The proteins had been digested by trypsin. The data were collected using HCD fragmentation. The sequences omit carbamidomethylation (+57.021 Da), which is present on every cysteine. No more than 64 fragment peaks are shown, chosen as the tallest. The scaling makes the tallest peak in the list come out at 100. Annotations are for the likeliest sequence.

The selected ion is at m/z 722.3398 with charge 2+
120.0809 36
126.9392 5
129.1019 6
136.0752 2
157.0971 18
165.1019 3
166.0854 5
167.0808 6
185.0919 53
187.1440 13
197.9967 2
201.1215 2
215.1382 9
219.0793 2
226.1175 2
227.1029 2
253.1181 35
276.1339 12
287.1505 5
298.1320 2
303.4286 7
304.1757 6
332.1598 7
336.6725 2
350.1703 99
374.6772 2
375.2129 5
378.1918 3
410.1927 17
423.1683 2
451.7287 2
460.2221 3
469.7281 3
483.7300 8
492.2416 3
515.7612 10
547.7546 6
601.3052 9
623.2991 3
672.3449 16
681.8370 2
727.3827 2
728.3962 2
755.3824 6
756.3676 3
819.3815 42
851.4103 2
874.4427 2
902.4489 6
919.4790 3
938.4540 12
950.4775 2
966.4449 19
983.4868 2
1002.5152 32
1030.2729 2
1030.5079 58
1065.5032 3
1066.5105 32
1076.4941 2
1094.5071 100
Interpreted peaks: 166.0854 is y1; 253.1181 is y2; 350.1703 is y3; 304.1757 is b2; 375.2129 is b3; 601.3052 is b5; 672.3449 is b6; 336.6725 is b6^2; 819.3815 is b7; 410.1927 is b7^2; 966.4449 is b8; 483.7300 is b8^2; 1094.5071 is b9; 547.7546 is b9^2; 332.1598 is y3-18; 460.2221 is y4-18; 287.1505 is b2-17; 755.3824 is b7-64; 902.4489 is b8-64; 1030.5079 is b9-64; 1076.4941 is b9-18; 938.4540 is a8; 1066.5105 is a9; 157.0971 is PS-28 internal; 167.0808 is PS-18 internal; 185.0919 is PS internal; 219.0793 is AM[+15.9949] internal; 226.1175 is QP internal; 227.1029 is PE internal; 276.1339 is FQ internal; 423.1683 is M[+15.9949]FQ internal; 120.0809 is F immonium
Leading candidate: FRAPEAM[+15.9949]FQPSF
Certainty: 0.99
Other candidates: nothing close
PTMs: oxidation on M7
Elemental formula: C67H94N16O18S
Error: -0.2 ppm
Matched intensity: 82%
Bond coverage: 9 of 11
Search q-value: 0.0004
Order taken from the database: F1-R2, P4-E5